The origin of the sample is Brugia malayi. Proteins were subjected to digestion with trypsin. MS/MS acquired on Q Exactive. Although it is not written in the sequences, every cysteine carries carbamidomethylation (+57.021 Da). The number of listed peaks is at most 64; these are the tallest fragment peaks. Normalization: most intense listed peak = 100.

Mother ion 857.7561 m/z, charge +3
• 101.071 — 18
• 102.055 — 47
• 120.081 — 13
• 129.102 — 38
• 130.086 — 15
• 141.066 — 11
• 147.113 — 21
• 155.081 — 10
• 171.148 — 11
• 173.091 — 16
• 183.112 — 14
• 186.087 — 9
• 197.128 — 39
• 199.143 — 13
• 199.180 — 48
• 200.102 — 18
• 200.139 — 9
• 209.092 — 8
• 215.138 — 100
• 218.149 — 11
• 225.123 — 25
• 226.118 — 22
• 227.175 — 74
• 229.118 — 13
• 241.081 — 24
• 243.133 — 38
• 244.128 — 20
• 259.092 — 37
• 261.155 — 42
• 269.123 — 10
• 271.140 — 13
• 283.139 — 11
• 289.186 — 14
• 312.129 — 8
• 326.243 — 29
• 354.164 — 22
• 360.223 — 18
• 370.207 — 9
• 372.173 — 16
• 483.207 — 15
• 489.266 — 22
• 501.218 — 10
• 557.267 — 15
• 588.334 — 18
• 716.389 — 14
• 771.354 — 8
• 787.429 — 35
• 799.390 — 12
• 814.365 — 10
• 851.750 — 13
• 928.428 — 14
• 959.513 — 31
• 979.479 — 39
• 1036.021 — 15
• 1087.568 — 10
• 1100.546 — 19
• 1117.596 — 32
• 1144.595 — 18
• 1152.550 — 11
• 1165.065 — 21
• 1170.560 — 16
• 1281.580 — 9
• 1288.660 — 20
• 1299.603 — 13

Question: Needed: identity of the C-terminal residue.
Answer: Lysine (K).

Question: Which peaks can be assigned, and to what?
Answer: 101.071 (Imm-Q), 102.055 (a1), 129.102 (y1-H2O), 130.086 (y1-NH3), 147.113 (y1), 155.081 (int AT-H2O), 173.091 (int AT), 186.087 (int QG), 200.102 (int AQ), 215.138 (a2), 225.123 (b2-H2O), 229.118 (int LD), 241.081 (int EE-H2O), 243.133 (b2), 244.128 (y2-NH3), 259.092 (int EE), 261.155 (y2), 271.140 (int AAQ), 354.164 (b3-H2O), 360.223 (y3), 370.207 (int AAQV), 372.173 (b3), 483.207 (b4-H2O), 489.266 (y4), 501.218 (b4), 588.334 (y5), 716.389 (y6), 771.354 (b14^2), 787.429 (y7), 851.750 (p-H2O^3), 928.428 (b18^2), 959.513 (y9), 979.479 (y19^2), 1036.021 (y20^2), 1087.568 (y11), 1100.546 (y21^2), 1144.595 (y12), 1152.550 (b10-H2O), 1165.065 (y22^2), 1170.560 (b10), 1299.603 (b11)

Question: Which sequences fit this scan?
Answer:
1) ELEELGDRLDEQGGATAAQVEVNK (99%)
Probably co-isolated: IIVVGNPANTNAFIAAK, 2+, precursor 856.99. Ions: 218.149 (y2), 227.175 (b2), 289.186 (y3), 326.243 (b3), 1117.596 (y11), 1288.660 (y13)